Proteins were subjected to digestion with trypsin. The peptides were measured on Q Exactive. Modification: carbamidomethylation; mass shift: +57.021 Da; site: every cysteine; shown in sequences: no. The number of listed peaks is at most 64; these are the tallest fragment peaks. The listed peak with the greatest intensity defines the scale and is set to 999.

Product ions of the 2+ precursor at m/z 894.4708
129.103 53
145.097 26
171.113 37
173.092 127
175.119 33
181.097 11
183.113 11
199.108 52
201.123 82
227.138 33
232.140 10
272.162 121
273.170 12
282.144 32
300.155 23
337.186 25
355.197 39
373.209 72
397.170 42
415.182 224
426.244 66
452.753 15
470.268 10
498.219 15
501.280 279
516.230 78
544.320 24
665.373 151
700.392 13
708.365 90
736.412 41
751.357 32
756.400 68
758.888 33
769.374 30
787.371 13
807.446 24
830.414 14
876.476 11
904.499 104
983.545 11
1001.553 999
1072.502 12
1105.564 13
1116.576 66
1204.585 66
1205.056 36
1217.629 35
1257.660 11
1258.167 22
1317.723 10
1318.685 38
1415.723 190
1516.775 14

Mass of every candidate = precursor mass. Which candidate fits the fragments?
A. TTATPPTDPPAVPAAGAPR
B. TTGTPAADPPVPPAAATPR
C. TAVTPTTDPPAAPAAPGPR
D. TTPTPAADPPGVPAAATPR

Answer: C
b and y ions matched in the spectrum: 2 for A, 4 for B, 21 for C and 5 for D.

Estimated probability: 99%
Assignments: [(145.097, "a2+"), (171.113, "AV internal"), (173.092, "b2+"), (175.119, "y1+"), (181.097, "TP-H2O internal"), (183.113, "VT-H2O internal"), (199.108, "TP internal"), (201.123, "VT internal"), (272.162, "b3+"), (282.144, "TPT-H2O internal"), (300.155, "TPT internal"), (337.186, "PPAA internal"), (355.197, "b4-H2O+"), (373.209, "b4+"), (415.182, "PTTD internal"), (426.244, "y4+"), (452.753, "y10++"), (470.268, "b5+"), (501.280, "y11++"), (665.373, "y7+"), (708.365, "y15++"), (736.412, "y8+"), (758.888, "y16++"), (769.374, "b8-H2O+"), (787.371, "b8+"), (807.446, "y9+"), (904.499, "y10+"), (1001.553, "y11+"), (1105.564, "b12-H2O+"), (1116.576, "y12+"), (1217.629, "y13+"), (1318.685, "y14+"), (1415.723, "y15+"), (1516.775, "b17+")]